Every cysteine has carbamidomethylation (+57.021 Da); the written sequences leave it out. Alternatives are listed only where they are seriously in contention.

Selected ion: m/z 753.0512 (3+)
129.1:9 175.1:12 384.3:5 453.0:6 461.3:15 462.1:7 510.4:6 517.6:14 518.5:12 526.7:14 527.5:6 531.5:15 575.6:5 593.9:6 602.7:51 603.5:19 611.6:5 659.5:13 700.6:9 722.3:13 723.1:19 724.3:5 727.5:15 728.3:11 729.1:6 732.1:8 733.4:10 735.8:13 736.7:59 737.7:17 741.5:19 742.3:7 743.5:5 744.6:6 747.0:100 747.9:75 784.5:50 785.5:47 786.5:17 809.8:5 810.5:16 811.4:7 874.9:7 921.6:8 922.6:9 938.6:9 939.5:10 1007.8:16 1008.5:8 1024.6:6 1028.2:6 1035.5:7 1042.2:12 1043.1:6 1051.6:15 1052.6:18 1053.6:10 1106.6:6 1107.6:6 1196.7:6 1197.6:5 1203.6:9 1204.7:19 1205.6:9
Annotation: nothing assigned
Call: no peptide assigned
Observed mass: 2256.132 Da

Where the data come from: The sample was taken from Mus musculus. The study tested whether faecal microbiota transplant from aged donor mice into antibiotic-treated young adult recipients alters the hippocampus, comparing recipients of aged-donor and age-matched adult-donor microbiota. Label-free quantitative proteomics was applied to recipient hippocampus tissue. Digestion: trypsin. Fragmentation by HCD; spectra measured on Orbitrap Fusion ETD. MS2 resolution: low (0.5 m/z tolerance).